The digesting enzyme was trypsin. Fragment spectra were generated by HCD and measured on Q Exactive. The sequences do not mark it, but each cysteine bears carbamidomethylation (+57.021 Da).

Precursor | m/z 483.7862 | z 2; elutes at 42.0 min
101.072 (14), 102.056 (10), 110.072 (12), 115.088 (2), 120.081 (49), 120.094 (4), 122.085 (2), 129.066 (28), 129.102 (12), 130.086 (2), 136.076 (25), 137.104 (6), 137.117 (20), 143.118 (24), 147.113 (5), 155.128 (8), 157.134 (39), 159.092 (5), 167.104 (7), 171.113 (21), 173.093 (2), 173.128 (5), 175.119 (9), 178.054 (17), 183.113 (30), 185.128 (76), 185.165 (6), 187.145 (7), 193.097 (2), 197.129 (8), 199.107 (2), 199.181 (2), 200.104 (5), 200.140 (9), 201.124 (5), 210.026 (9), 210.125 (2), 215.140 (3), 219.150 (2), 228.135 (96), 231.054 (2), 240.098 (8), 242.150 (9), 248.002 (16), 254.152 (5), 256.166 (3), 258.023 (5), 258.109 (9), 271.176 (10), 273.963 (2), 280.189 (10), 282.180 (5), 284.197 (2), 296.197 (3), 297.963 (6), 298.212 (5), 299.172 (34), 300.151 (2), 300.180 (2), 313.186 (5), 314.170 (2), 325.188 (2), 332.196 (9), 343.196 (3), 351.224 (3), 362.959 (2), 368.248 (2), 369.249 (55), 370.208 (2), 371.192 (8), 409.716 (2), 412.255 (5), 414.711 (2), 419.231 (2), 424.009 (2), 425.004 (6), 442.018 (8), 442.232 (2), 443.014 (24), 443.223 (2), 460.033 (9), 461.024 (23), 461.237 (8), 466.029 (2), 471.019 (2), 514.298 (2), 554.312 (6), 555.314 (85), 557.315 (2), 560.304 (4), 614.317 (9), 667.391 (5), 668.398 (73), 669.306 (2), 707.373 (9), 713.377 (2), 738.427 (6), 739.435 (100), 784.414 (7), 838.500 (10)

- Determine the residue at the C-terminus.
  Residue: arginine (R).

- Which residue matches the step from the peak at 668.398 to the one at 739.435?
  The residue mass of alanine (A) is 71.037, which matches the gap of 71.037.

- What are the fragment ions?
  185.128: y_1 +R[Label:13C(6)15N(4)]; 298.212: y_2 +I; 369.249: y_3 +A; 555.314: y_5 +AD; 668.398: y_6 +I; 739.435: y_7 +A; 838.500: y_8 +V; 129.066: b_2 +GA; 228.135: b_3 +V; 299.172: b_4 +A; 412.255: b_5 +I; 210.125: b_3-H2O; 101.072: a_2; 200.140: a_3; 271.176: a_4; 143.118: int AV-CO; 171.113: int AV; 242.150: int AVA; 256.166: int AIA; 258.109: int ADA; 284.197: int VAI; 371.192: int AIAD

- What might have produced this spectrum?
  GAVAIADAIR[Label:13C(6)15N(4)] [very strong]

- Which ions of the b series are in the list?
  b2, b3, b4 and b5.

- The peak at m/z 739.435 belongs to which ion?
  That's y_7 at m/z 739.435, in other words the last 7 residues (AIADAIR), charge 1+.